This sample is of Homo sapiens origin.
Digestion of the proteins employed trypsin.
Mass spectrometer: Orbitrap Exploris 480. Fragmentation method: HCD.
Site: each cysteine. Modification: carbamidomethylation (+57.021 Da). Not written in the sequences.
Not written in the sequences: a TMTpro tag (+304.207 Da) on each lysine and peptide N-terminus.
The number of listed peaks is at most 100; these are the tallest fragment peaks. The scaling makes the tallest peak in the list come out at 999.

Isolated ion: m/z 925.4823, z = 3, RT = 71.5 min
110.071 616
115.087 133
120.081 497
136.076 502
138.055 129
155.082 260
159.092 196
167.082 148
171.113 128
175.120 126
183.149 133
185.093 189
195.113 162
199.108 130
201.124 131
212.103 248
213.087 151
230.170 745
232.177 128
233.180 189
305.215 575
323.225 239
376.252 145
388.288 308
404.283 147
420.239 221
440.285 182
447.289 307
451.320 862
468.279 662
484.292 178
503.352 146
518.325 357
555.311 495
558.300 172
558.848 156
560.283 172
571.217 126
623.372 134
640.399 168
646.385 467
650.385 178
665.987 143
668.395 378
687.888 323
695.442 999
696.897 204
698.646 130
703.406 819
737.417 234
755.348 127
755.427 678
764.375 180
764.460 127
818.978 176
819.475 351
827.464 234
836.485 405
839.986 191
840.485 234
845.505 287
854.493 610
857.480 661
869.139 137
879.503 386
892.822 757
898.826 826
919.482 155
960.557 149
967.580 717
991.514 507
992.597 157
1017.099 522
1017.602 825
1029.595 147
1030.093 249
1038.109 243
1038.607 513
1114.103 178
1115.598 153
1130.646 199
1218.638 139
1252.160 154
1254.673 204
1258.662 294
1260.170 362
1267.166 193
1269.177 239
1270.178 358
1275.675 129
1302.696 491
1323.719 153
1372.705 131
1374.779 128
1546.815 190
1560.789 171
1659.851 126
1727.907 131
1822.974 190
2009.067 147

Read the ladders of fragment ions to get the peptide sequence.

For precursor m/z 925.4823 and charge 3+: neutral mass 2773.425 Da.

The y-ion series, read from the C-terminus, with a start of 19.018 (water plus a proton):
y1 451.320: +432.302 = K(+304.21)
y3 695.442: +244.122 = a mass that would fit F + P, or L/I + M
y(n) 1115.598: +420.156 = a stretch that the mass alone does not identify
Last y -> MH+ (whole peptide): 1658.83 = a stretch that the mass alone does not identify

Reading the b ions from the N-terminus, with a proton (1.007) as the start:
b1 468.279: +467.272 = Y with the terminal +304.21
b2 555.311: +87.032 = S
b3 668.395: +113.084 = L/I
b4 755.427: +87.032 = S
b5 854.493: +99.066 = V
b6 967.580: +113.087 = L/I
b7 1130.646: +163.066 = Y
b9 1302.696: +172.050 = a mass that would fit D + G
b11 1560.789: +258.093 = maybe E + E
b12 1659.851: +99.062 = V

Combined: YSLSVLY<172.050><258.093>V<420.156><244.122>K. These steps give only the mass of each gap. L = Leu or Ile.

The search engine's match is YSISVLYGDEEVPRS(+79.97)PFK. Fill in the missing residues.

- GD: calculated 172.048, observed 172.050
- EE: calculated 258.085, observed 258.093
- PRS(+79.97): calculated 420.152, observed 420.156
- PF: calculated 244.121, observed 244.122
The peptide's calculated mass is 2773.422 Da.

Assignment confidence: 99%
Explained peaks: 120.081 imm F, 136.076 imm Y, 201.124 internal SI, 305.215 whole tag, 440.285 a_1, 451.320 y_1, 468.279 b_1, 555.311 b_2, 558.300 y_6^2, 558.848 y_7-98^2, 623.372 y_8-98^2, 640.399 a_3, 650.385 b_3-18, 668.395 b_3, 687.888 y_9-98^2, 695.442 y_3, 737.417 b_4-18, 755.427 b_4, 764.460 y_4-98, 836.485 b_5-18, 854.493 b_5, 892.822 parent-98^3, 919.482 parent-18^3, 967.580 b_6, 991.514 b_15-98^2, 1115.598 y_6, 1130.646 b_7, 1302.696 b_9, 1374.779 y_9-98, 1546.815 y_11-98, 1560.789 b_11, 1659.851 b_12, 1822.974 y_13-98, 2009.067 y_15-98